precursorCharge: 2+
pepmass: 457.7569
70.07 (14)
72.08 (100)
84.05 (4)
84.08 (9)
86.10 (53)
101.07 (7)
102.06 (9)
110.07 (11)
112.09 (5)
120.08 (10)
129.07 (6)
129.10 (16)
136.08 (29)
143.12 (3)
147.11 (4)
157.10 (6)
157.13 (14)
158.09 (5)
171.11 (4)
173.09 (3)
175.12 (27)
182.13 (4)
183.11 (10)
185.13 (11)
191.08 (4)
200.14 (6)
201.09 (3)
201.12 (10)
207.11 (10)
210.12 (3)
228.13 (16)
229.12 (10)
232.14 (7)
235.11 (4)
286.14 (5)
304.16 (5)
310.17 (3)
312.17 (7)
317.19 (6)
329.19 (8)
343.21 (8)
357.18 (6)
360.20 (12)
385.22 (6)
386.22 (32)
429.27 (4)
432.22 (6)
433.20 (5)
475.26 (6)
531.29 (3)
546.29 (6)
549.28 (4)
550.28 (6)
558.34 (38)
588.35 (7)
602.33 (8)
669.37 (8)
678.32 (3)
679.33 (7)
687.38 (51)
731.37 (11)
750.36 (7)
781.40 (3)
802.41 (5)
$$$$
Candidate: AGVEVVQGR
Match confidence: confident, 99%
Lower-ranked matches: nothing close
PTMs: none | Calculated mass: 913.4981 Da | Precursor error: +1.2 ppm | Explained intensity: 50% | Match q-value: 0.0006 | Species: Streptomyces rimosus | Precursor neutral mass: 913.499 Da | Order taken from the database: A1-G2
Peak assignments: imm. V 72.08, imm. E-H2O 84.05, a2 101.07, imm. E 102.06, imm. R-NH3 112.09, b2 129.07, internal-GV-CO 129.10, internal-GV 157.10, y1-NH3 158.09, y1 175.12, a3 200.14, internal-VE-CO 201.12, b3-H2O 210.12, b3 228.13, internal-VE 229.12, y2 232.14, internal-GVE 286.14, b4 357.18, y3 360.20, y7-NH3^2 385.22, y5 558.34, y6-H2O 669.37, y6 687.38

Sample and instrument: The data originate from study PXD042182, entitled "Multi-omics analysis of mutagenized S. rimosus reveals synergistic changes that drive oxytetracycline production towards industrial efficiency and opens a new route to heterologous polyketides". Organism(s): Streptomyces rimosus subsp. rimosus. The sample: material: cells. Cleaved with trypsin. What were the spectra measured on? Q Exactive HF. Peaks come from MaxQuant's processed lists, in which most multiply charged fragments are given as 1+.